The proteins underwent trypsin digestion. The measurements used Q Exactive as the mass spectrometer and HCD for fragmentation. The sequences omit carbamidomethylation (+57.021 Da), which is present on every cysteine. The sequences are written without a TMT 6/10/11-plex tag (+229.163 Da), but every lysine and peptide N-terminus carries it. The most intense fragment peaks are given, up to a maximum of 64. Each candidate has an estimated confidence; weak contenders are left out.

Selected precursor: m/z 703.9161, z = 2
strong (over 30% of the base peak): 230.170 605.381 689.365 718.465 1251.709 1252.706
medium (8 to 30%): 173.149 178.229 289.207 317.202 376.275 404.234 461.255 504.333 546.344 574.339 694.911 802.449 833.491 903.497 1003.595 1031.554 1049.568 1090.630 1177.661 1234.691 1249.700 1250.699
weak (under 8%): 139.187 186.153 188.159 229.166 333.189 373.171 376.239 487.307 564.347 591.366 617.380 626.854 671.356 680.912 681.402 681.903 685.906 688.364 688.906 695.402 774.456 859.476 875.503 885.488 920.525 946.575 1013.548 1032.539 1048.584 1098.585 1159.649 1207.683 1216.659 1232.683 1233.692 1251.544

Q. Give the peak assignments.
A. 376.275 = y1 +K | 504.333 = y2 +Q | 605.381 = y3 +T | 718.465 = y4 +I | 833.491 = y5 +D | 946.575 = y6 +L | 1003.595 = y7 +G | 1090.630 = y8 +S | 317.202 = b1 +S | 404.234 = b2 +S | 461.255 = b3 +G | 574.339 = b4 +L | 689.365 = b5 +D | 802.449 = b6 +I | 903.497 = b7 +T | 1031.554 = b8 +Q | 487.307 = y2-NH3 | 671.356 = b5-H2O | 885.488 = b7-H2O | 1013.548 = b8-H2O | 289.207 = a1 | 376.239 = a2 | 546.344 = a4 | 774.456 = a6 | 875.503 = a7 | 694.911 = precursor-H2O^2 | 695.402 = precursor-NH3^2 | 373.171 = internal-SGLD | 230.170 = cleaved tag

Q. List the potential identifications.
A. SSGLDITQK (confidence 0.99)

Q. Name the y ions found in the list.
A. y1, y2, y3, y4, y5, y6, y7 and y8.

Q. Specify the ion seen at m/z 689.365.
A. m/z 689.365 = b5; the first 5 residues (SSGLD), charge 1+.